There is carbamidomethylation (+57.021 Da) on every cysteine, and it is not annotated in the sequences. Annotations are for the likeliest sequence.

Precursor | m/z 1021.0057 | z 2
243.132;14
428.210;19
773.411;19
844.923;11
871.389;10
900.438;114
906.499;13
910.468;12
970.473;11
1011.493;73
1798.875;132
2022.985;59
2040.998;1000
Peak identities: 773.411 = y(7); 910.468 = y(8) +H; 1798.875 = y(16); 243.132 = b(2) +EI; 2040.998 = precursor
Candidates, best first:
1. EIPAEMSPYLHIGADEIR (confidence 60%)
2. anything else (confidence 40%)

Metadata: Organism of origin: Akkermansia muciniphila ATCC BAA-835. The proteins were cleaved with trypsin. Spectrometer: timsTOF Pro.